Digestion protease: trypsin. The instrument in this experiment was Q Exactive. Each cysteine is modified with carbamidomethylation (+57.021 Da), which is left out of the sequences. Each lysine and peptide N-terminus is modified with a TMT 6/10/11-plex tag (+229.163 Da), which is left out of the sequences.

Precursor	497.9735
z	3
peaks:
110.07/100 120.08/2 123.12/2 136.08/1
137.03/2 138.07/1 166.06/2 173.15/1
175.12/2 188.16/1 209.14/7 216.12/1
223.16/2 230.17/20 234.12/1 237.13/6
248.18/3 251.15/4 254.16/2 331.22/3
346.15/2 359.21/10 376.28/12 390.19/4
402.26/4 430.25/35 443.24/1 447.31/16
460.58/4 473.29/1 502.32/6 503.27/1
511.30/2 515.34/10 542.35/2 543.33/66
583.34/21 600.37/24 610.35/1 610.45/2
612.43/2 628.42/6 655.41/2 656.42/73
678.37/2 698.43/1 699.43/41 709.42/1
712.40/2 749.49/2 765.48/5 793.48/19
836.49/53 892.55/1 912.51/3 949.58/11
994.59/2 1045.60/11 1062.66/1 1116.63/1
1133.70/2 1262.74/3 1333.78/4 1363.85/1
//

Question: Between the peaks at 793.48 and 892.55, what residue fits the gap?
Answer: The interval measures 99.07 and matches valine (V), residue mass 99.07.

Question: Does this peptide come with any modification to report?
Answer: No modifications to list.

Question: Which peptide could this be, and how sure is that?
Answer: EQIVRFNK, probability 85%

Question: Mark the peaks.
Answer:
y1 376.28
y4 793.48
y5 892.55
y7 1133.70
b1 359.21
b3 600.37
b4 699.43
b7 1116.63
y2-17 473.29
b3-17 583.34
a1 331.22
imm F 120.08
tag ion 230.17

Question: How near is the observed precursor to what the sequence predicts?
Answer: With a calculated m/z of 497.9731, the error comes to +0.8 ppm.

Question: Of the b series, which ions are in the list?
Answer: b1, b3, b4 and b7.